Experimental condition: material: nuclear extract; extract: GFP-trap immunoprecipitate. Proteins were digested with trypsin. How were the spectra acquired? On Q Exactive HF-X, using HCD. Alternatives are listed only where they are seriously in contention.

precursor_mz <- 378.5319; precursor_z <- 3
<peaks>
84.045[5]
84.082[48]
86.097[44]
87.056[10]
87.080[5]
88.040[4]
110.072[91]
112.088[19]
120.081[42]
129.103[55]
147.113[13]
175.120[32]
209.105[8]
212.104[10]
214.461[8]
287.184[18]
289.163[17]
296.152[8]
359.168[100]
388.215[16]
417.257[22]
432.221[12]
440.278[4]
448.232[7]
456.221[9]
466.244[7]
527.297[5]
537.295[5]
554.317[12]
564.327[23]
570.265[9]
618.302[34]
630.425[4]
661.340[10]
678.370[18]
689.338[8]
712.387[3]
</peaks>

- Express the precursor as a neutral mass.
  Taking the proton mass 1.00728 off the m/z and then multiplying by 3 gives 1132.574 Da.

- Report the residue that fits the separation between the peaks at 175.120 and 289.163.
  Measured gap 114.043 versus residue mass 114.043: a match to asparagine (N).

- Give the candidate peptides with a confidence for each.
  RSDPNFKNR
Probability: 99%
Runners-up: nothing close

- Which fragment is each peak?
  84.082	K-NH3 immonium
87.056	N immonium
88.040	D immonium
112.088	R-NH3 immonium
120.081	F immonium
175.120	y1
289.163	y2
359.168	b3
388.215	y6²⁺
417.257	y3
456.221	b4
564.327	y4
570.265	b5
661.340	y5-NH3
678.370	y5

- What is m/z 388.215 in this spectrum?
  Identity of m/z 388.215: y6²⁺ - the last 6 residues (PNFKNR), charge 2+.

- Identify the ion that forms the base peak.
  For m/z 359.168, the assignment is b3: the first 3 residues (RSD), charge 1+.